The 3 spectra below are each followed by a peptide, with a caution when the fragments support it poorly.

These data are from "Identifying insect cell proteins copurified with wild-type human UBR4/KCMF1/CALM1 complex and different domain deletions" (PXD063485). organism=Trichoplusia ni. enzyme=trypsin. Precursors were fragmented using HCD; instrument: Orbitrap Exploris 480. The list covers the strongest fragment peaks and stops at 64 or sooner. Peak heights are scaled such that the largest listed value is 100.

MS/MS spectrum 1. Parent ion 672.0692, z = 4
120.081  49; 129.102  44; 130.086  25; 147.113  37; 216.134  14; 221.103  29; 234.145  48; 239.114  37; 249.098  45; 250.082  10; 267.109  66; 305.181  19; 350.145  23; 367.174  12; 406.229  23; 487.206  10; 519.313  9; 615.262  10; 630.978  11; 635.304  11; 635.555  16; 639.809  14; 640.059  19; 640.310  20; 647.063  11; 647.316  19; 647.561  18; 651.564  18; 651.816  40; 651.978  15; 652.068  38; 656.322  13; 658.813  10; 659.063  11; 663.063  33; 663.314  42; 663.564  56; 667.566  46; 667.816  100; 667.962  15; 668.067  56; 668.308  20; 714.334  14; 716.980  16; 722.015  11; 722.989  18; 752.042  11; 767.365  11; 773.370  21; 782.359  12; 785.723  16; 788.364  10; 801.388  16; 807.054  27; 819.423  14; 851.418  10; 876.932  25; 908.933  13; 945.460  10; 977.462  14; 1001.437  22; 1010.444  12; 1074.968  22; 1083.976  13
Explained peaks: {"147.113": "y1 +K", "234.145": "y2 +S", "305.181": "y3 +A", "406.229": "y4 +T", "519.313": "y5 +I", "851.418": "y15++", "908.933": "y16++ +D", "977.462": "y17++ +H", "651.978": "y17+++", "773.370": "y20+++ +HQV", "807.054": "y21+++ +T", "639.809": "y22++++ +H", "267.109": "b2 +EH", "1010.444": "b17++", "1083.976": "b18++ +F", "722.989": "b18+++", "129.102": "y1-H2O", "130.086": "y1-NH3", "216.134": "y2-H2O", "656.322": "y12-H2O++", "819.423": "y15-CH4SO++", "876.932": "y16-CH4SO++", "945.460": "y17-CH4SO++", "249.098": "b2-H2O", "350.145": "b3-H2O", "487.206": "b4-H2O", "615.262": "b5-H2O", "714.334": "b6-H2O", "1001.437": "b17-H2O++", "1074.968": "b18-H2O++", "239.114": "a2", "667.566": "prec-H2O++++", "667.816": "prec-NH3++++", "367.174": "int THQ", "120.081": "immonium F", "640.059": "y22++++ 13C", "640.310": "y22++++ 13C2", "668.067": "prec-NH3++++ 13C"}
Rank 1: EHTHQVHDMQLSRDGTM[Oxidation]FITASK
Est. probability: 60%
Other contenders: EHTHQVHDM[Oxidation]QLSRDGTMFITASK 40%
The fragments leave the site open.
From protein: Eukaryotic translation initiation factor 3 subunit I (LOC113494477, A0A7E5VK21) | Position in protein: 187-209 | Taxon: Trichoplusia ni

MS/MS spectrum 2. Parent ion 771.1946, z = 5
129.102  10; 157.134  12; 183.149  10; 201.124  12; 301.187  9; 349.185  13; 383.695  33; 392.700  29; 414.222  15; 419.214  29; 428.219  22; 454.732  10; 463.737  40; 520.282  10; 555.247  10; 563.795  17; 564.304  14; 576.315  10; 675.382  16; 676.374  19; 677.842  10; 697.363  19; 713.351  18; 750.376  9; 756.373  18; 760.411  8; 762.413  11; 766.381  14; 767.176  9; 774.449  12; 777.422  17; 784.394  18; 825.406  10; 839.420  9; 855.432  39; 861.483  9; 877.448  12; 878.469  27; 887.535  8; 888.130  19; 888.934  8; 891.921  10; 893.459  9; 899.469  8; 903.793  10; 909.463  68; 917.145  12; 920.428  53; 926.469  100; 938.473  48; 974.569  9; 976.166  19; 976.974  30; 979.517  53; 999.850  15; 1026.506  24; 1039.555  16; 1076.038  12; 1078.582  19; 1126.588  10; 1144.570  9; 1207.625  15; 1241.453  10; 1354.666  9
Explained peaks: {"676.374": "y6", "777.422": "y7 +T", "878.469": "y8 +T", "979.517": "y9 +T", "1078.582": "y10 +V", "1207.625": "y11 +E", "1354.666": "y12 +M[Oxidation]", "677.842": "y12++", "713.351": "y13++ +A", "891.921": "y17++", "920.428": "y18++ +G", "976.974": "y19++ +L", "1026.506": "y20++ +V", "1076.038": "y21++ +V", "1144.570": "y22++ +H", "839.420": "y24+++ +LD", "909.463": "y26+++ +PI", "938.473": "y27+++ +S", "976.166": "y28+++ +L", "999.850": "y29+++ +A", "697.363": "b6", "349.185": "b6++", "784.394": "b7 +S", "392.700": "b7++", "855.432": "b8 +A", "428.219": "b8++", "926.469": "b9 +A", "463.737": "b9++", "1039.555": "b10 +L", "520.282": "b10++", "1126.588": "b11 +S", "563.795": "b11++", "129.102": "y1-H2O", "766.381": "b7-H2O", "383.695": "b7-H2O++", "419.214": "b8-H2O++", "454.732": "b9-H2O++", "201.124": "int LS", "576.315": "int PILDH", "675.382": "int PILDHV"}
Rank 1: TERPVNSAALSPILDHVVLGGGQDAM[Oxidation]EVTTTSTRQGK
Est. probability: 99%
Formula: C161H271N49O58S | Bond coverage: 21 of 36 | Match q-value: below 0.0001 | From protein: Eukaryotic translation initiation factor 3 subunit I (LOC113494477, A0A7E5VK21) | Position in protein: 229-265 | Taxon: Trichoplusia ni

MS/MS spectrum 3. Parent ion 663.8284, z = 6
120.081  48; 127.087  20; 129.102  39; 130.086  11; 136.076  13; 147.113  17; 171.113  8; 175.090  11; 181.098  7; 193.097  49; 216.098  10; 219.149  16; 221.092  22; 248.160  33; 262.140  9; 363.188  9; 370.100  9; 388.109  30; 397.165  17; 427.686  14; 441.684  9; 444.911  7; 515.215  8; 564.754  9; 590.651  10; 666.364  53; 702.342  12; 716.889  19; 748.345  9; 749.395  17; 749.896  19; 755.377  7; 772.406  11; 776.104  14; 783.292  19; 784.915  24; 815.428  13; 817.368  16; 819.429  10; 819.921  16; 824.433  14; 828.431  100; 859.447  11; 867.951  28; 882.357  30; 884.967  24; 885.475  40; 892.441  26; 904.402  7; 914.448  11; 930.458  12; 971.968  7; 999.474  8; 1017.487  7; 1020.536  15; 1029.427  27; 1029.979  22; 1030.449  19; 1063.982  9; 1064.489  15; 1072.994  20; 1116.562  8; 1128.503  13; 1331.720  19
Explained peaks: {"147.113": "y1 +K", "248.160": "y2 +T", "363.188": "y3 +D", "892.441": "y7", "1020.536": "y8 +K", "1331.720": "y11 +PTL", "666.364": "y11++", "716.889": "y12++ +T", "824.433": "y14++ +SQ", "867.951": "y15++ +S", "755.377": "y20+++", "397.165": "b4", "783.292": "b7 +PC[Carbamidomethyl]E", "882.357": "b8 +V", "441.684": "b8++", "1029.427": "b9 +F", "515.215": "b9++", "1128.503": "b10 +V", "564.754": "b10++", "914.448": "b16++", "971.968": "b17++ +D", "1072.994": "b19++ +DS", "129.102": "y1-H2O", "130.086": "y1-NH3", "772.406": "y13-NH3++", "815.428": "y14-H2O++", "1063.982": "b19-H2O++", "175.090": "a2", "216.098": "int SQ", "120.081": "immonium F", "1064.489": "b19-H2O++ 13C"}
Rank 1: AMGHPC[Carbamidomethyl]EVFVIDTRTIDDSVSSQTPTLKWEITDTK
Est. probability: 99%
Formula: C172H273N45O59S2 | Bond coverage: 18 of 34 | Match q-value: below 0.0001 | From protein: Eukaryotic translation initiation factor 3 subunit I (LOC113494477, A0A7E5VK21) | Position in protein: 115-149 | Taxon: Trichoplusia ni